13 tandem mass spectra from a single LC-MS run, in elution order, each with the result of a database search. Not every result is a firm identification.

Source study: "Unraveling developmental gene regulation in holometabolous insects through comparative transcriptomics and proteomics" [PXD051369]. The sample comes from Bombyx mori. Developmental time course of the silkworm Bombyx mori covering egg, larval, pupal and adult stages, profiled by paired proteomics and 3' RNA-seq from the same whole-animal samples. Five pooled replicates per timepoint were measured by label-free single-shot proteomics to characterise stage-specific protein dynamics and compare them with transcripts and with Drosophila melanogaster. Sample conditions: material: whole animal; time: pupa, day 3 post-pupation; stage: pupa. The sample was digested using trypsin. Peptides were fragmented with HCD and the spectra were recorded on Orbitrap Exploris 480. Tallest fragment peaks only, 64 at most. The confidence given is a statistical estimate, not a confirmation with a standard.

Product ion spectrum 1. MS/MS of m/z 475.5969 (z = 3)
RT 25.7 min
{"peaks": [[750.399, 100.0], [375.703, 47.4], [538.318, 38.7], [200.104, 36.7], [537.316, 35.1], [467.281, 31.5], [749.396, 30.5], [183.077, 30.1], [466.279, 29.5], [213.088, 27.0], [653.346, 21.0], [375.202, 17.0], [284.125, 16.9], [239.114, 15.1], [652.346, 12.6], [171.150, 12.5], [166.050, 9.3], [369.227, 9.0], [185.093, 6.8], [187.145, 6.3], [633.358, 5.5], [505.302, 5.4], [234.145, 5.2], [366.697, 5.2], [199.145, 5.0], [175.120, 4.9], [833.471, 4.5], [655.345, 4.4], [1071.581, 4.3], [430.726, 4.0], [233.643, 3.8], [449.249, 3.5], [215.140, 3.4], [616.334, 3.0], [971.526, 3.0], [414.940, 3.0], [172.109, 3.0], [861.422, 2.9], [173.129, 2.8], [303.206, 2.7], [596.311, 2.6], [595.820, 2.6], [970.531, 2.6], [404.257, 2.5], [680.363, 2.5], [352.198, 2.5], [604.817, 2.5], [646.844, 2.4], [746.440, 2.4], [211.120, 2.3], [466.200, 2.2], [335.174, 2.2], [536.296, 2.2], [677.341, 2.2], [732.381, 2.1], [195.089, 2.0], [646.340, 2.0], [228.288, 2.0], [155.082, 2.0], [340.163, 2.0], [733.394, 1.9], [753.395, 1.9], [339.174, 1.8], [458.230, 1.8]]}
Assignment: ITHTHSLQTTGVK selected as M+2
How sure: 0.90
Modified residues: none
Elemental formula: C61H103N19O20
Calculated mass: 1421.7627 Da
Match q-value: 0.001
Marked peaks:
* 187.15 = a2
* 215.14 = b2
* 303.21 = y3
* 339.17 = b6^2
* 352.20 = b3
* 404.26 = y4
* 505.30 = y5
* 536.30 = y10^2
* 595.82 = y11-18^2
* 596.31 = y11-17^2
* 604.82 = y11^2
* 616.33 = y6-17
* 633.36 = y6
* 646.34 = y12-18^2
* 646.84 = y12-17^2
* 655.35 = y12^2
* 677.34 = b6
* 746.44 = y7
* 833.47 = y8
* 970.53 = y9
* 971.53 = y9 13C
* 1071.58 = y10

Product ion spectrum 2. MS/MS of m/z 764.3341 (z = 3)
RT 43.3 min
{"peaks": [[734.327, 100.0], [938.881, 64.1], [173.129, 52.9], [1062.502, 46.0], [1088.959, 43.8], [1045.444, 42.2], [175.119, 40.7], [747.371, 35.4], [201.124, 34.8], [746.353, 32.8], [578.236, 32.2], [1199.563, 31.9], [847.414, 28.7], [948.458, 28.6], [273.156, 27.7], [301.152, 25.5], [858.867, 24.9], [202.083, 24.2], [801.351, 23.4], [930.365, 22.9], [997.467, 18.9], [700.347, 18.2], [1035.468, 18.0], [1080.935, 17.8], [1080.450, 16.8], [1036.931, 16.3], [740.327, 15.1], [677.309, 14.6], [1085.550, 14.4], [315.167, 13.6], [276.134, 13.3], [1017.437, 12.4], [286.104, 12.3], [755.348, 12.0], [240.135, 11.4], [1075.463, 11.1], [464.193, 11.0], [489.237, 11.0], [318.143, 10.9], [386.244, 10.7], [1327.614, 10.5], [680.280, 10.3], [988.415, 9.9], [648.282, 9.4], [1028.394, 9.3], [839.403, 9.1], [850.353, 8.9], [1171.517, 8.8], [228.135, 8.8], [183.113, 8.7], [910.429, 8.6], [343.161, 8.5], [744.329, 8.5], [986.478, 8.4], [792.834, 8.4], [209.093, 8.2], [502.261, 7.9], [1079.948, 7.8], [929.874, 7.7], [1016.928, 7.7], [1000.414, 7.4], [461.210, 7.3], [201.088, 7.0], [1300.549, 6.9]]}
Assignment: ISGGVC[+57.0215]DNC[+57.0215]QHNTIGVNC[+57.0215]ER selected as M+1
How sure: 0.99
Modified residues: carbamidomethylation on C6, carbamidomethylation on C9 and carbamidomethylation on C18
Elemental formula: C88H144N32O34S3
Calculated mass: 2288.9685 Da
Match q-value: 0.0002
Marked peaks:
* 173.13 = a2
* 175.12 = y1
* 183.11 = b2-18
* 201.12 = b2
* 202.08 = internal-SGG
* 240.14 = b3-18
* 301.15 = internal-SGGV
* 315.17 = b4
* 464.19 = y3
* 578.24 = y4
* 677.31 = y5
* 734.33 = y6
* 744.33 = y12^2
* 792.83 = y13-17^2
* 801.35 = y13^2
* 847.41 = y7
* 850.35 = y14-17^2
* 858.87 = y14^2
* 929.87 = y15-18^2
* 930.37 = y15-17^2
* 938.88 = y15^2
* 948.46 = y8
* 988.42 = y16^2
* 1016.93 = y17^2
* 1017.44 = y17^2 13C
* 1036.93 = y18-17^2
* 1045.44 = y18^2
* 1062.50 = y9
* 1079.95 = y19-18^2
* 1080.45 = y19-18^2 13C
* 1088.96 = y19^2
* 1199.56 = y10
* 1327.61 = y11

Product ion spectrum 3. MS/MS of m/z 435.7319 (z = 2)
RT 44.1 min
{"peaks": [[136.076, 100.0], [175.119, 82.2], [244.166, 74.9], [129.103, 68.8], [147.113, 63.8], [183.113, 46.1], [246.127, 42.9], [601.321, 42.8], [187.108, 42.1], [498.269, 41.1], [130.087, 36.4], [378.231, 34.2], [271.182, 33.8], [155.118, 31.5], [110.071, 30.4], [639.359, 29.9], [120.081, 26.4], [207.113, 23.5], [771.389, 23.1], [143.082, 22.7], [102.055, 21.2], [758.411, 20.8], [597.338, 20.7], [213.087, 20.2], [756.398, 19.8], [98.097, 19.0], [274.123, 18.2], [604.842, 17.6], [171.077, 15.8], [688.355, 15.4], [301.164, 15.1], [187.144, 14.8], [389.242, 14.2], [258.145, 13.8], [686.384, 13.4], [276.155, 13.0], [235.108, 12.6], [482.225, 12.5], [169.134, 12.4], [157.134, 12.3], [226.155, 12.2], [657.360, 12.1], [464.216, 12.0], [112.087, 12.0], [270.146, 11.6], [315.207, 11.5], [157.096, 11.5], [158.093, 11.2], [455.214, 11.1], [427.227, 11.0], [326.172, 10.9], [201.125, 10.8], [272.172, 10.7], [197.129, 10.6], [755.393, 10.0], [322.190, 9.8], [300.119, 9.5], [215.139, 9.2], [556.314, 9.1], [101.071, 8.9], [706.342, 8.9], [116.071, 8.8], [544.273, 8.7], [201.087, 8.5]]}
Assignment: [+26.0157]-VGSPDLEK
How sure: 0.45
Could also be: something else [0.55]
Marked peaks:
* 98.10 = a1
* 102.06 = imm E
* 129.10 = y1-18
* 130.09 = y1-17
* 147.11 = y1
* 155.12 = a2
* 183.11 = b2
* 258.15 = y2-18
* 270.15 = b3
* 276.16 = y2
* 300.12 = internal-SPD
* 301.16 = y5^2
* 326.17 = internal-PDL
* 389.24 = y3
* 455.21 = internal-PDLE
* 464.22 = b5-18
* 482.23 = b5
* 601.32 = y5
* 688.36 = y6
* 706.34 = b7-18

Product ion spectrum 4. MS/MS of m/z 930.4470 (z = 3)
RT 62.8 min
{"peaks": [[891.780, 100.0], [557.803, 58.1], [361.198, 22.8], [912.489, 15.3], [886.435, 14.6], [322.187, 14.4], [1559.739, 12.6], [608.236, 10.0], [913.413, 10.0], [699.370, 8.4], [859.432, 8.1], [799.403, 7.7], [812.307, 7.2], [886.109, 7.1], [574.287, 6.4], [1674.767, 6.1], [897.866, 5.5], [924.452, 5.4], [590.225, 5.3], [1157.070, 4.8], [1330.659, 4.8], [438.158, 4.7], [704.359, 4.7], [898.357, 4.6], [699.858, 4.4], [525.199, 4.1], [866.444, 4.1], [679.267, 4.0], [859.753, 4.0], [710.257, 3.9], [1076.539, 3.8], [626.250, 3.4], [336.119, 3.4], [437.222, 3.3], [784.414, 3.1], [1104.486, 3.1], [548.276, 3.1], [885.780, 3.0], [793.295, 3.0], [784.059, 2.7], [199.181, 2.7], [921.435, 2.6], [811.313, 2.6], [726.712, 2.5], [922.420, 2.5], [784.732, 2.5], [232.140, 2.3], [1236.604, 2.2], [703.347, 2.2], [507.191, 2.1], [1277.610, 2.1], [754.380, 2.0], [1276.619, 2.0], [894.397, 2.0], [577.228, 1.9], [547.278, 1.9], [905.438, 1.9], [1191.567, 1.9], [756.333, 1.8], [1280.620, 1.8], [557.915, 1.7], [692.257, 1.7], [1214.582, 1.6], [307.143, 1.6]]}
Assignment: DPPEGDVIRPDAEPADVRPSQADSVR selected as M+1
How sure: 0.85
Could also be: something else [0.15]
Modified residues: none
Elemental formula: C116H186N36O44
Calculated mass: 2787.3424 Da
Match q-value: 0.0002
Marked peaks:
* 557.80 = y10^2
* 699.37 = y13^2
* 799.40 = y15^2
* 859.43 = y8
* 891.78 = y25^3
* 905.44 = y17^2
* 924.45 = precursor-17^3
* 1076.54 = b10
* 1157.07 = b22^2
* 1191.57 = b11
* 1214.58 = b23^2
* 1559.74 = b15
* 1674.77 = b16

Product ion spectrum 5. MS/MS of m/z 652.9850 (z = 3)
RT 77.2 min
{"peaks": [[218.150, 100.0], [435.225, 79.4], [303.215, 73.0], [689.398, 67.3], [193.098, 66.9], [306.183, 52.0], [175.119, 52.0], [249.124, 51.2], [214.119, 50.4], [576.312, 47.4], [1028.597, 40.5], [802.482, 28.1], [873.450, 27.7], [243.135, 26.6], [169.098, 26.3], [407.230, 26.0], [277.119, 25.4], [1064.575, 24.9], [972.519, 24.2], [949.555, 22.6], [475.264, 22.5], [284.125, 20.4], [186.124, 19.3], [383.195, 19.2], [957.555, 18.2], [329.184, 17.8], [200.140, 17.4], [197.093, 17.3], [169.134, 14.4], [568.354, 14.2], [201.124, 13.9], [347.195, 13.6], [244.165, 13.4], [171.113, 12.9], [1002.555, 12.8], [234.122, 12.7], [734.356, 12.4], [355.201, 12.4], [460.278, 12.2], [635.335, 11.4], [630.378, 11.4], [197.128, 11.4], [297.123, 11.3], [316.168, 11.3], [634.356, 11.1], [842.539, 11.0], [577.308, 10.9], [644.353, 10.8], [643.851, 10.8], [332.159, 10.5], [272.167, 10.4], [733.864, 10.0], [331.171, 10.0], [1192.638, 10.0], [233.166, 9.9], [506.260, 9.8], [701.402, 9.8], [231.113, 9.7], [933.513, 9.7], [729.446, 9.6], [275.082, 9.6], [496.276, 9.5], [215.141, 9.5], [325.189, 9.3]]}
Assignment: VNFEC[+57.0215]NQDFILTGDKR selected as M+1
How sure: 0.98
Modified residues: carbamidomethylation on C5
Elemental formula: C84H130N24O28S
Calculated mass: 1954.9207 Da
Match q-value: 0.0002
Marked peaks:
* 175.12 = y1
* 186.12 = a2
* 197.09 = b2-17
* 214.12 = b2
* 303.22 = y2
* 475.26 = y4
* 576.31 = y5
* 689.40 = y6
* 733.86 = y12^2
* 802.48 = y7
* 949.56 = y8
* 1064.58 = y9
* 1192.64 = y10

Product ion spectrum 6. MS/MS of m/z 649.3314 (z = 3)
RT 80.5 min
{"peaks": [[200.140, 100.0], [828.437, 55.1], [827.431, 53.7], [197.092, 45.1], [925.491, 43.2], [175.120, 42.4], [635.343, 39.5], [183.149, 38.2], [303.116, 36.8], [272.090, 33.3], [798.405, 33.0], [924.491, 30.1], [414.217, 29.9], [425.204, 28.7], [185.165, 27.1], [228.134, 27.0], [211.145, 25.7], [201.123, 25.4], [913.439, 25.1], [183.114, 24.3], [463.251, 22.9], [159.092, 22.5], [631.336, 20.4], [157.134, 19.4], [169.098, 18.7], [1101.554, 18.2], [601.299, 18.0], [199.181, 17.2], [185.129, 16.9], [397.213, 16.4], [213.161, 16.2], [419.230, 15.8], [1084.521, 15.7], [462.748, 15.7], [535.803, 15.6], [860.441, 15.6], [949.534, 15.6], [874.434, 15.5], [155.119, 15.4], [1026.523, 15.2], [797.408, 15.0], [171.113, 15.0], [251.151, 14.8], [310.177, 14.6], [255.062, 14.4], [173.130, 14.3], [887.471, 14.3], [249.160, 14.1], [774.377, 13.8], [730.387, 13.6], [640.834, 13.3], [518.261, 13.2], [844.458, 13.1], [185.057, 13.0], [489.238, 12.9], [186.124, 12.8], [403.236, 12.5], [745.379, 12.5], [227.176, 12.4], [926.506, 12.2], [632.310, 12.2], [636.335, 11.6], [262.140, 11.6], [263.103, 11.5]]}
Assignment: NLYLHYNTPPGYLSYK selected as M+3
How sure: 0.55
Could also be: something else [0.45]
Marked peaks:
* 200.14 = a2
* 228.13 = b2
* 310.18 = y2
* 397.21 = y3
* 414.22 = y7^2
* 462.75 = y8^2
* 463.25 = y8^2 13C
* 518.26 = internal-PGYLS
* 730.39 = y6
* 827.43 = y7
* 828.44 = y7 13C
* 924.49 = y8
* 925.49 = y8 13C

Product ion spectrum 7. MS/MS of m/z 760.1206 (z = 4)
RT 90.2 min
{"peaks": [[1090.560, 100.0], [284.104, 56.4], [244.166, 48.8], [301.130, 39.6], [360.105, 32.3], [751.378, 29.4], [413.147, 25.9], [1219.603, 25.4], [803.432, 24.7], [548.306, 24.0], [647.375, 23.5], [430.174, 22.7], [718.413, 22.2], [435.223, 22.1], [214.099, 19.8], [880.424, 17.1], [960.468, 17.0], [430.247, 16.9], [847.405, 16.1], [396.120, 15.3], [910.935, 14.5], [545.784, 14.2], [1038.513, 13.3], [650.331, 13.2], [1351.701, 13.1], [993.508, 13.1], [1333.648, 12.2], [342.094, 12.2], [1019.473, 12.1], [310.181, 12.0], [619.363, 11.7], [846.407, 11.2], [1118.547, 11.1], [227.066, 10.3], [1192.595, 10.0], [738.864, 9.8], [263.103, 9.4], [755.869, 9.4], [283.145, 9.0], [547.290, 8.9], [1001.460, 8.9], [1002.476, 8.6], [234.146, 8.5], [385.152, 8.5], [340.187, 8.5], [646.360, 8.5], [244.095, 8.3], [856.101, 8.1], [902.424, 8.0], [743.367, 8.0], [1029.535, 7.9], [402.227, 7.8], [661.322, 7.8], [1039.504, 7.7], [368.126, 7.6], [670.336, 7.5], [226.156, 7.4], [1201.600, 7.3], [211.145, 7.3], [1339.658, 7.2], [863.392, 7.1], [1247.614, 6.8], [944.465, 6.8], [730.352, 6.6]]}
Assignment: [+42.0106]-SDDIKFDVGVVENTHFYSSHAVISNSK
How sure: 0.85
Could also be: something else [0.15]
Modified residues: acetylation on the N-terminus
Elemental formula: C134H201N35O46
Calculated mass: 3036.4465 Da
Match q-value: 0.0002
Marked peaks:
* 227.07 = b2-18
* 234.15 = y2
* 342.09 = b3-18
* 360.11 = b3
* 435.22 = y4
* 548.31 = y5
* 647.38 = y6
* 670.34 = y12^2
* 718.41 = y7
* 738.86 = y13^2
* 755.87 = precursor-17^4
* 846.41 = y15^2
* 902.42 = y16-17^2
* 910.94 = y16^2
* 960.47 = y17^2
* 1001.46 = b9-18
* 1019.47 = b9
* 1029.54 = y10
* 1038.51 = y19^2
* 1118.55 = b10
* 1192.60 = y11
* 1339.66 = y12

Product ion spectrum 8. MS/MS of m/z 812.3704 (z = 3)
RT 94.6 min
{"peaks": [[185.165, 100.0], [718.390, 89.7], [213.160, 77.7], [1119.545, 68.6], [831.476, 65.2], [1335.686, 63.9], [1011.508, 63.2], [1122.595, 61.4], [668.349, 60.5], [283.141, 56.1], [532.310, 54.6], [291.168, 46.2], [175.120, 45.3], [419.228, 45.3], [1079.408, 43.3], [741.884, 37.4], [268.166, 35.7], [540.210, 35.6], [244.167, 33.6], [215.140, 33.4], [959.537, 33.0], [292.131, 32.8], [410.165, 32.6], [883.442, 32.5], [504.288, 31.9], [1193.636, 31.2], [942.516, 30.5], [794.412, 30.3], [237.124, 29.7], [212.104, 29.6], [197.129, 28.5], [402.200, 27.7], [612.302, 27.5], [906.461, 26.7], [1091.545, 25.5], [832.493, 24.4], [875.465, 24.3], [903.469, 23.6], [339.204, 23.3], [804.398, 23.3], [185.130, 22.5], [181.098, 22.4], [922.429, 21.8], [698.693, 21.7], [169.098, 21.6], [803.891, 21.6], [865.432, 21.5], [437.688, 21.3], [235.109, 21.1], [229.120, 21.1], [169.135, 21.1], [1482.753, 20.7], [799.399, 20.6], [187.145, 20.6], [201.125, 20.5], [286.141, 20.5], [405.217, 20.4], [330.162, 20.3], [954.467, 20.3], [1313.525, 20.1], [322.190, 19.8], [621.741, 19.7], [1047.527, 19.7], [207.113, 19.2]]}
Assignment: NNK[+57.0215]MNC[+57.0215]MEYAYQLWLQGSK
How sure: 0.50
Could also be: NNKM[+57.0215]NC[+57.0215]MEYAYQLWLQGSK [0.15]; something else [0.35]
The site of the modification is ambiguous.
Marked peaks (first sequence):
* 291.17 = y3
* 402.20 = y4-17
* 405.22 = internal-YQL
* 410.17 = b6^2
* 419.23 = y4
* 532.31 = y5
* 540.21 = b8^2
* 621.74 = b9^2
* 718.39 = y6
* 831.48 = y7
* 942.52 = y8-17
* 959.54 = y8
* 1079.41 = b8
* 1122.60 = y9
* 1193.64 = y10
* 1313.53 = b10

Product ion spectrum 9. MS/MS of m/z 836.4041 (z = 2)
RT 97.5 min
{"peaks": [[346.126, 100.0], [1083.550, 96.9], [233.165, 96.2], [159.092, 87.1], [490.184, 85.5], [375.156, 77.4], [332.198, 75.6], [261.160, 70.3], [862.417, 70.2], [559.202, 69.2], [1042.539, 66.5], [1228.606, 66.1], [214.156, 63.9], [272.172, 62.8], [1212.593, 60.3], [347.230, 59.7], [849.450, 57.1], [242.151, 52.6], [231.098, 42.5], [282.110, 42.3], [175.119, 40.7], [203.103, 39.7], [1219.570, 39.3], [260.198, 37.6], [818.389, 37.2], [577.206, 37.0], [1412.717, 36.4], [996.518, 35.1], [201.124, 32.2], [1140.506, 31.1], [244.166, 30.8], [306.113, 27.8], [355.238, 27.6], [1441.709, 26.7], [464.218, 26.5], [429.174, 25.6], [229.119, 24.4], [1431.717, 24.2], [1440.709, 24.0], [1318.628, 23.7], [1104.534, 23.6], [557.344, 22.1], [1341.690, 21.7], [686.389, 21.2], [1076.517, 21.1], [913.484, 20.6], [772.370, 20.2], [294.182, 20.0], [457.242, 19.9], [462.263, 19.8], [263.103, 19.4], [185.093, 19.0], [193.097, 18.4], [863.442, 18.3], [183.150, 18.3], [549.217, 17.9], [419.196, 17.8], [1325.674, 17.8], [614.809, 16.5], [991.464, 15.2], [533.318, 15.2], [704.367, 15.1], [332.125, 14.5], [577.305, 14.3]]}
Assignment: TEDLESFYETAIPR selected as M+1
How sure: 0.99
Modified residues: none
Elemental formula: C74H111N17O27
Calculated mass: 1669.7835 Da
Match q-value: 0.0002
Marked peaks:
* 175.12 = y1
* 203.10 = a2
* 231.10 = b2
* 272.17 = y2
* 346.13 = b3
* 557.34 = y5
* 686.39 = y6
* 849.45 = y7
* 996.52 = y8
* 1083.55 = y9
* 1212.59 = y10
* 1325.67 = y11
* 1440.71 = y12
* 1441.71 = y12 13C

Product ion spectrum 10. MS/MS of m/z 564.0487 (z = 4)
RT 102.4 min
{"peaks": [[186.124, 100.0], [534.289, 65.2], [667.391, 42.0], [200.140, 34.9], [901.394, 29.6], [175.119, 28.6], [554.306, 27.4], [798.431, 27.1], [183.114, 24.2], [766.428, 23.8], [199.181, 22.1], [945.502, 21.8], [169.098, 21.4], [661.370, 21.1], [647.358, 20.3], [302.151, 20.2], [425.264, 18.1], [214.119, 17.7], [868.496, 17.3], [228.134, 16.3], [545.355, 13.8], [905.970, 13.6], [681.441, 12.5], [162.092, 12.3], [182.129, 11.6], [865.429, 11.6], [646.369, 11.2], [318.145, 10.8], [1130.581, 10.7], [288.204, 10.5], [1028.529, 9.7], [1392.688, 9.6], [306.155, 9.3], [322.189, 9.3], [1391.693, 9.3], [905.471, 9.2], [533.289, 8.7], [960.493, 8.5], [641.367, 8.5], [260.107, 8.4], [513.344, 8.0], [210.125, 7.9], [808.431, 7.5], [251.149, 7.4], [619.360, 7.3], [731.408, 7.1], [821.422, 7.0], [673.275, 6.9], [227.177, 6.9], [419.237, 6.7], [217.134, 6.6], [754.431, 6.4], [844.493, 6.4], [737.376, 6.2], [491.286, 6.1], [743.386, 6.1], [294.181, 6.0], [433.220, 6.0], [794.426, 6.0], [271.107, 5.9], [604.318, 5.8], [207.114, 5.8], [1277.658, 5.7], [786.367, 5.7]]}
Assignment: NVQVPAHLNFGQFMLEHIR selected as M+3
How sure: 0.99
Modified residues: none
Elemental formula: C102H156N30O26S
Calculated mass: 2249.1528 Da
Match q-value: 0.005
Marked peaks:
* 175.12 = y1
* 186.12 = a2
* 214.12 = b2
* 288.20 = y2
* 306.16 = internal-PAH
* 322.19 = internal-AHL
* 425.26 = y3
* 554.31 = y4
* 667.39 = y5
* 798.43 = y6
* 821.42 = y13^2
* 905.47 = y15^2
* 905.97 = y15^2 13C
* 945.50 = y7
* 1130.58 = y9
* 1277.66 = y10
* 1391.69 = y11
* 1392.69 = y11 13C

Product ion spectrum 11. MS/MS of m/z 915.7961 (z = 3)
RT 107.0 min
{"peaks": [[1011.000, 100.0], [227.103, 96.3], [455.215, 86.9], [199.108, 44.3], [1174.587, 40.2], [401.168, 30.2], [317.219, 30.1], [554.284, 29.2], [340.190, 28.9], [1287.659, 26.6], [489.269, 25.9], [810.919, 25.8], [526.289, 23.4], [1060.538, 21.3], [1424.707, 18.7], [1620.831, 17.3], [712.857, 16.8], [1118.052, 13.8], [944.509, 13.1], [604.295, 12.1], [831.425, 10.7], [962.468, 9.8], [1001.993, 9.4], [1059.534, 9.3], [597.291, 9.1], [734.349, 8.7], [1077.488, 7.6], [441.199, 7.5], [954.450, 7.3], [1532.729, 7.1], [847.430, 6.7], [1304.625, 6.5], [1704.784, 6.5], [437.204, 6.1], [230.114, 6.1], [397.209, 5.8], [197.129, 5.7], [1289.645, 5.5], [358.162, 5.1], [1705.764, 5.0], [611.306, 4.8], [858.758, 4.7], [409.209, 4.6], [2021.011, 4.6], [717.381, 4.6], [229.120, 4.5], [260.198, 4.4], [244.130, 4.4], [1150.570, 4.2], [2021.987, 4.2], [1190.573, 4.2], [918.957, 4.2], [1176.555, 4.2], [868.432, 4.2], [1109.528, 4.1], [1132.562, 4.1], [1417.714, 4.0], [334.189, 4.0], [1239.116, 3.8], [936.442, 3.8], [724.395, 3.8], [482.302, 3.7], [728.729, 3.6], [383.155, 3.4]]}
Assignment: GIPELDVPSTDPVHLDDINIDGN[+0.9840]GLK selected as M+1
How sure: 0.40
Could also be: something else [0.60]
Marked peaks:
* 197.13 = internal-VP
* 199.11 = internal-PE-28
* 227.10 = internal-PE
* 229.12 = internal-LD
* 260.20 = y2
* 317.22 = y3
* 334.19 = internal-PVH
* 340.19 = internal-IPE
* 358.16 = internal-ELD
* 397.21 = b4
* 401.17 = internal-PSTD
* 455.22 = internal-PELD
* 489.27 = y5
* 554.28 = internal-PELDV
* 597.29 = internal-PSTDPV
* 604.30 = y6
* 712.86 = y13^2
* 717.38 = y7
* 724.40 = b7
* 810.92 = y15^2
* 831.43 = y8
* 858.76 = y24^3
* 868.43 = y16^2
* 918.96 = y17^2
* 944.51 = y9
* 962.47 = y18^2
* 1001.99 = y19-18^2
* 1011.00 = y19^2
* 1059.53 = y10
* 1060.54 = y20^2
* 1109.53 = y21-17^2
* 1118.05 = y21^2
* 1174.59 = y22^2
* 1239.12 = y23^2
* 1287.66 = y12
* 1424.71 = y13
* 1620.83 = y15

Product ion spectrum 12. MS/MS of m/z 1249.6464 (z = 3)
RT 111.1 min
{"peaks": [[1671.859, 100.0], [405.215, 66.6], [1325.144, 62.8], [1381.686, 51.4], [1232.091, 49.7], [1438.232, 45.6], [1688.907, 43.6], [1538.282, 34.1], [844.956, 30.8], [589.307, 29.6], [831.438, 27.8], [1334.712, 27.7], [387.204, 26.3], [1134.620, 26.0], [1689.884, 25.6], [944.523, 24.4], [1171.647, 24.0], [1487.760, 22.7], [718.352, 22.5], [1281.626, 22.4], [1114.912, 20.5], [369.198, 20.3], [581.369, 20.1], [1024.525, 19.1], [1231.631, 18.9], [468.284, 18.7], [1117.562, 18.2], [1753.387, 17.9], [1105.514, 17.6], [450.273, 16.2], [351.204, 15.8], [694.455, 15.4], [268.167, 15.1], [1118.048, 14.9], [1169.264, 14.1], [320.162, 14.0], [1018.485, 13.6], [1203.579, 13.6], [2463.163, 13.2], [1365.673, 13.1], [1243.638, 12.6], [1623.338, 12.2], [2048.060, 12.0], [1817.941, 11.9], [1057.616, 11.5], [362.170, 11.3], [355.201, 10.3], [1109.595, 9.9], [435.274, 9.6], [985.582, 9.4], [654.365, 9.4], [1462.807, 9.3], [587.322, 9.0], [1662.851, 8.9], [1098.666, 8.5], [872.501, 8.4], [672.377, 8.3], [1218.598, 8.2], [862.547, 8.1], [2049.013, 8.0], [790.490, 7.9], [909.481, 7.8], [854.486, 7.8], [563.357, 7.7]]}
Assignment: AK[+42.0106]YPGLTVLLSVGGDADTEEPEKYNLLLESQQAR
How sure: 0.65
Could also be: [+42.0106]-AKYPGLTVLLSVGGDADTEEPEKYNLLLESQQAR [0.20]
The site of the modification is ambiguous.
Marked peaks (first sequence):
* 268.17 = internal-PGL
* 355.20 = internal-PEK
* 387.20 = b3-18
* 405.22 = b3
* 468.28 = internal-PGLTV
* 581.37 = internal-PGLTVL
* 589.31 = y5
* 654.37 = b6-18
* 672.38 = b6
* 718.35 = y6
* 831.44 = y7
* 844.96 = y14^2
* 854.49 = b8-18
* 872.50 = b8
* 909.48 = y15^2
* 944.52 = y8
* 985.58 = b9
* 1024.53 = y17^2
* 1057.62 = y9
* 1098.67 = b10
* 1114.91 = y31^3
* 1117.56 = y19^2
* 1169.26 = y32^3
* 1171.65 = y10
* 1203.58 = y21^2
* 1232.09 = y22^2
* 1243.64 = precursor-18^3
* 1281.63 = y23^2
* 1325.14 = y24^2
* 1334.71 = y11
* 1381.69 = y25^2
* 1438.23 = y26^2
* 1462.81 = y12
* 1487.76 = y27^2
* 1538.28 = y28^2
* 1623.34 = b30^2
* 1662.85 = y31-18^2
* 1671.86 = y31^2
* 1688.91 = y14
* 1753.39 = y32^2
* 1817.94 = y15
* 2048.06 = y17
* 2463.16 = y22

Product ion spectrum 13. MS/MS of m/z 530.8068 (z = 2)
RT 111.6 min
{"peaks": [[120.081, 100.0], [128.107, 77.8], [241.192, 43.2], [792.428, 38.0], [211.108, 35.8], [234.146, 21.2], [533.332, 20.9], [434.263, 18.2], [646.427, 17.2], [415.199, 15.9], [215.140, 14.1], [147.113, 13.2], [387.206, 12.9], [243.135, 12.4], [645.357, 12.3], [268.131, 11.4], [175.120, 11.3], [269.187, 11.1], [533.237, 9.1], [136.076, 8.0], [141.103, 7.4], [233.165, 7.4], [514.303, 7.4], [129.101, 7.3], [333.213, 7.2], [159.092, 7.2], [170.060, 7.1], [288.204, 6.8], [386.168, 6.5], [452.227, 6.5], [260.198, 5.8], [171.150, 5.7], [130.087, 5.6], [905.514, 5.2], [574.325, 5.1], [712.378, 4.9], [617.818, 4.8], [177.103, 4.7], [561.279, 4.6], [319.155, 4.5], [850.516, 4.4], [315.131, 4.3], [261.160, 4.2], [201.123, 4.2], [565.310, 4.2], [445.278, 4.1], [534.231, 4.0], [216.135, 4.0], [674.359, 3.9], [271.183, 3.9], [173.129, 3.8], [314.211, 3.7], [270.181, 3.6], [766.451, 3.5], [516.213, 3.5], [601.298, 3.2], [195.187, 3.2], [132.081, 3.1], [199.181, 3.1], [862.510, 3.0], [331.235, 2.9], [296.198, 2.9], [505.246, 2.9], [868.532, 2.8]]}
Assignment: IN[-17.0265]GFLVTVSK
How sure: 0.75
Could also be: something else [0.25]
Marked peaks:
* 120.08 = imm F
* 129.10 = y1-18
* 130.09 = y1-17
* 147.11 = y1
* 211.11 = b2
* 216.14 = y2-18
* 234.15 = y2
* 268.13 = b3
* 296.20 = internal-LVT-18
* 314.21 = internal-LVT
* 333.21 = y3
* 387.21 = a4
* 415.20 = b4
* 434.26 = y4
* 533.33 = y5